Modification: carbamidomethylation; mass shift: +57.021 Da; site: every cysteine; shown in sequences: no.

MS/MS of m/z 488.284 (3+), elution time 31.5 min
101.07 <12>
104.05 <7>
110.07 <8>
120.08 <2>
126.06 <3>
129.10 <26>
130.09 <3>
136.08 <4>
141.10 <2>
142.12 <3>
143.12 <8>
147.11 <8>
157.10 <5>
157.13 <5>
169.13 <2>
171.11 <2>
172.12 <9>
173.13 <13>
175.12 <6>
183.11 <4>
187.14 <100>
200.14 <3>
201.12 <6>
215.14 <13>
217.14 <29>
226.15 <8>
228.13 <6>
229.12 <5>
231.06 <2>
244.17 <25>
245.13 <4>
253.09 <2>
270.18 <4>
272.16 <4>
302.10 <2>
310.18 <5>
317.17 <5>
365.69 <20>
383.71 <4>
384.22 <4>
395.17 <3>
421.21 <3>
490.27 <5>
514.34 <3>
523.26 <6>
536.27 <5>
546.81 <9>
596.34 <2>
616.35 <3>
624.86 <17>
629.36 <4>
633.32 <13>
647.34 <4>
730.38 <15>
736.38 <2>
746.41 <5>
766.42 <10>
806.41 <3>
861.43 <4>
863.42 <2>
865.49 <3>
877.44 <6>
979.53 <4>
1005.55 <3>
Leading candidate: TLGVLNVHDAAKPK
Reliability: secure, 99%
Mods: none
Calculated monoisotopic mass: 1461.8304 Da
Protein match: Lipoprotein (MXAN_1302, Q1DCR4)
Protein positions: 292-305
Taxon: Myxococcus xanthus
Order not fixed by the main ion series: T1-L2, A10-K12
Fragment ions:
101.07 <12> [?]
104.05 <7> [?]
110.07 <8> [Imm-H]
120.08 <2> [?]
126.06 <3> [?]
129.10 <26> [y1-H2O]
130.09 <3> [y1-NH3]
136.08 <4> [?]
141.10 <2> [?]
142.12 <3> [?]
143.12 <8> [int LG-CO]
147.11 <8> [y1]
157.10 <5> [int GV]
157.13 <5> [?]
169.13 <2> [?]
171.11 <2> [int LG]
172.12 <9> [?]
173.13 <13> [?]
175.12 <6> [?]
183.11 <4> [?]
187.14 <100> [a2]
200.14 <3> [int AK]
201.12 <6> [?]
215.14 <13> [b2]
217.14 <29> [?]
226.15 <8> [y2-H2O]
228.13 <6> [int LN]
229.12 <5> [?]
231.06 <2> [?]
244.17 <25> [y2]
245.13 <4> [?]
253.09 <2> [int HD]
270.18 <4> [int LGV]
272.16 <4> [b3]
302.10 <2> [?]
310.18 <5> [?]
317.17 <5> [?]
365.69 <20> [?]
383.71 <4> [y7^2]
384.22 <4> [int GVLN]
395.17 <3> [int HDAA]
421.21 <3> [?]
490.27 <5> [y9^2]
514.34 <3> [y5]
523.26 <6> [?]
536.27 <5> [?]
546.81 <9> [y10^2]
596.34 <2> [y11^2]
616.35 <3> [y12-NH3^2]
624.86 <17> [y12^2]
629.36 <4> [y6]
633.32 <13> [?]
647.34 <4> [?]
730.38 <15> [?]
736.38 <2> [?]
746.41 <5> [?]
766.42 <10> [y7]
806.41 <3> [?]
861.43 <4> [?]
863.42 <2> [?]
865.49 <3> [y8]
877.44 <6> [?]
979.53 <4> [y9]
1005.55 <3> [?]

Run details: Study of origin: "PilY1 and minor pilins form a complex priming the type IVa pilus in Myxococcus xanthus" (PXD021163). organism=Myxococcus xanthus DK 1622. Experimental condition: strain: DK1622 derivative. The proteins had been digested by trypsin. Acquisition instrument: Q Exactive.